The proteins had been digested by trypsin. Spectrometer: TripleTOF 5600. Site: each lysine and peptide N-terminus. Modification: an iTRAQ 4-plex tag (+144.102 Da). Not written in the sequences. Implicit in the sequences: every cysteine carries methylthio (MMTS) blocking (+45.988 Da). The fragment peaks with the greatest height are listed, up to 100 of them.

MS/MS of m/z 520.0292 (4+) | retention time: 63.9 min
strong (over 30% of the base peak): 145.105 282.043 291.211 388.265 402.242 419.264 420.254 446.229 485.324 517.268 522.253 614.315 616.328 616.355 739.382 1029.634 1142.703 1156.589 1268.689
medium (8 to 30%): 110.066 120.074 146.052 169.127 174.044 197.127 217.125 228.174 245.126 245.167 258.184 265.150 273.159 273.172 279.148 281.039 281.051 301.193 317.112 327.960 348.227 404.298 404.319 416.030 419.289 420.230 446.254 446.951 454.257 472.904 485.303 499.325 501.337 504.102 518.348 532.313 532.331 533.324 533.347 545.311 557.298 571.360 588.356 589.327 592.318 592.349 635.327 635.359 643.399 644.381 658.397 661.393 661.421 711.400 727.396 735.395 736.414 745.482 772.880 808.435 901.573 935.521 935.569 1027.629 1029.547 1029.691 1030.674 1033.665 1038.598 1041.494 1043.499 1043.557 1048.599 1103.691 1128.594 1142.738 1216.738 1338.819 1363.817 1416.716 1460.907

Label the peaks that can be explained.
291.211 is y1+ | 420.254 is y2+ | 533.347 is y3+ | 661.393 is y4+ | 808.435 is y5+ | 273.172 is b1+ | 420.230 is b2+ | 557.298 is b3+ | 279.148 is b3++ | 614.315 is b4+ | 727.396 is b5+ | 1043.499 is b8+ | 522.253 is b8++ | 1156.589 is b9+ | 635.327 is b10++ | 1416.716 is b11+ | 772.880 is b12++ | 402.242 is y2-H2O+ | 643.399 is y4-H2O+ | 644.381 is y4-NH3+ | 1128.594 is a9+

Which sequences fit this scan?
QFHGLSNDILM(ox)QLEK
How sure: very high, 99%

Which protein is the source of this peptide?
DExH-box ATP-dependent RNA helicase DExH12 (BRR2A, Q9SYP1), residues 1155 to 1169 (shared; other genes: 3).

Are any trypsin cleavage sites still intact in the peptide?
Count: 0.

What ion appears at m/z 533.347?
For m/z 533.347, the assignment is y3+: the last 3 residues (LEK), charge 1+.